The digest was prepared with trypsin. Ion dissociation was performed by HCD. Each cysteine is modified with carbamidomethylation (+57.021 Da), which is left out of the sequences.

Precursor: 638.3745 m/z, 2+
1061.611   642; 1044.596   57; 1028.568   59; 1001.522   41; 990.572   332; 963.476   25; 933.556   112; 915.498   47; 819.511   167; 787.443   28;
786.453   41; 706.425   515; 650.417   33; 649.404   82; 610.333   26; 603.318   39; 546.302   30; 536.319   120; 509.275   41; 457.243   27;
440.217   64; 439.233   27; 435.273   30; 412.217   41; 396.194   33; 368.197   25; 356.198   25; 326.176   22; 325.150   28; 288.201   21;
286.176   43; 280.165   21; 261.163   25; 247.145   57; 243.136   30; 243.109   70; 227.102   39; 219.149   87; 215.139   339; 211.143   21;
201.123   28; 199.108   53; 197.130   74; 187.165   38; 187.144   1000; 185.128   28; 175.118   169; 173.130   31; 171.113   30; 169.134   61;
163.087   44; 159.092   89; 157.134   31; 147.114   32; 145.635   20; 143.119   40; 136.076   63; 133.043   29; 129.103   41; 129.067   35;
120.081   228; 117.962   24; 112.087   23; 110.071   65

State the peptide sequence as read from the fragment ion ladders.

Taking the precursor at m/z 638.3745 with its charge of 2+, we get a neutral mass of 1274.734 Da.

We read the y series from the C-terminus, starting from water plus a proton (19.018):
y1 175.118: +156.100 = R
y2 288.201: +113.083 = L/I
y3 435.273: +147.072 = F
y4 536.319: +101.046 = T
y5 649.404: +113.085 = L/I
y6 706.425: +57.021 = G
y7 819.511: +113.086 = L/I
y8 933.556: +114.045 = N
y9 990.572: +57.016 = G
y10 1061.611: +71.039 = A
What is left from the last y ion to MH+: 214.13 = tentatively L/I + T, order unknown

Reading from the N-terminal end, the b series starts at a proton (1.007):
b2 215.139: +214.132 = tentatively L/I + T, order unknown
b3 286.176: +71.037 = A
b5 457.243: +171.067 = tentatively G + N, order unknown

That gives [214.132 Da]AGNLGLTFLR; these steps do not settle the rest. I and L are not distinguished.

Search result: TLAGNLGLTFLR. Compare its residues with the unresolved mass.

214.132 = TL (calculated 214.132)
Peptide mass: 1274.735 Da (calculated).

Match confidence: 99%
Peaks accounted for: 112.087 -> imm R-NH3, 120.081 -> imm F, 129.067 -> int(AG), 143.119 -> int(LG-CO), 157.134 -> int(LA-CO), 171.113 -> int(LG), 175.118 -> y(1), 185.128 -> int(LA), 187.144 -> a(2), 197.130 -> b(2)-H2O, 215.139 -> b(2), 243.109 -> int(AGN), 286.176 -> b(3), 288.201 -> y(2), 435.273 -> y(3), 439.233 -> b(5)-H2O, 440.217 -> b(5)-NH3, 457.243 -> b(5), 536.319 -> y(4), 649.404 -> y(5), 706.425 -> y(6), 819.511 -> y(7), 933.556 -> y(8), 990.572 -> y(9), 1044.596 -> y(10)-NH3, 1061.611 -> y(10)